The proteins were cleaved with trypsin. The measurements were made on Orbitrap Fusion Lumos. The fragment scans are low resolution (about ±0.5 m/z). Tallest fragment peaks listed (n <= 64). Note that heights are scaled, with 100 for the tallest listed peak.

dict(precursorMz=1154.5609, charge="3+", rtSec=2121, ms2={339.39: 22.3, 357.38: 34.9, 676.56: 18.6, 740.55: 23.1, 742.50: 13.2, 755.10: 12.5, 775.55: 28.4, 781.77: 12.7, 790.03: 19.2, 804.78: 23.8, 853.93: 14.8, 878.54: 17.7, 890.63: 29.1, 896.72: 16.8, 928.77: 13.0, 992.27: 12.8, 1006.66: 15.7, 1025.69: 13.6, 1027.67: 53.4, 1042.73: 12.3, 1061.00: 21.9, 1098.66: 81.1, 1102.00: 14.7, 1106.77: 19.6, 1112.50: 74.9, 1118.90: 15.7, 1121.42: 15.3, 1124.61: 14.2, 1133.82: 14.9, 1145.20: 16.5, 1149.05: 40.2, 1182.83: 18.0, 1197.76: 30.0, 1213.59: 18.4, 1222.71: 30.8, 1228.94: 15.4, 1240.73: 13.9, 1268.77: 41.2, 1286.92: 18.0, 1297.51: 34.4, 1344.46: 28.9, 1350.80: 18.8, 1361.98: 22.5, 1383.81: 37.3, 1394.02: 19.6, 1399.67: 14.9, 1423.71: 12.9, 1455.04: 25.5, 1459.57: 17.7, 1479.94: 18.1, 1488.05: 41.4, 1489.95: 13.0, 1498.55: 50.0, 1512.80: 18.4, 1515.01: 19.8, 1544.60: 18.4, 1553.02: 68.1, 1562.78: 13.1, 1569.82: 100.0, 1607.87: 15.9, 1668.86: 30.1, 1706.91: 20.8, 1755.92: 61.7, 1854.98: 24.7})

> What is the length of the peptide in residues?
Residues: 33.

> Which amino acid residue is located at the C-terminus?
Lysine, K.

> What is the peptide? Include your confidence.
#1 GAPLQSWEHTDKGTVVSVGEDAVAHDVMGMPIK - 99%

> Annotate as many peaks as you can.
339.39 = b4 or y3-H2O, 357.38 = y3, 676.56 = y6, 740.55 = b7, 755.10 = b14++, 775.55 = y7, 804.78 = b15++, 853.93 = b16++, 878.54 = y17++, 890.63 = y8, 896.72 = b26+++, 992.27 = b29+++, 1006.66 = b9, 1027.67 = y9, 1098.66 = y10, 1149.05 = parent-H2O+++, 1182.83 = b23++, 1197.76 = y11, 1222.71 = b11, 1228.94 = y24++, 1268.77 = y12, 1286.92 = b25++, 1297.51 = y25++, 1344.46 = b26++, 1350.80 = b12, 1361.98 = y26++, 1383.81 = y13, 1394.02 = b27++, 1455.04 = y27++, 1459.57 = b28++, 1488.05 = b29++, 1498.55 = y28++, 1512.80 = y14, 1569.82 = y15, 1607.87 = b15, 1668.86 = y16, 1706.91 = b16, 1755.92 = y17, 1854.98 = y18

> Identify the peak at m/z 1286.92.
The peak at m/z 1286.92 is the ion b25++, which here means the first 25 residues (GAPLQSWEHTDKGTVVSVGEDAVAH), charge 2+.

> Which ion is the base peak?
That peak, m/z 1569.82, is y15: the last 15 residues (GEDAVAHDVMGMPIK), charge 1+.

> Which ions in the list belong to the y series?
y3, y6, y7, y8, y9, y10, y11, y12, y13, y14, y15, y16, y17, y18, y24, y25, y26, y27 and y28.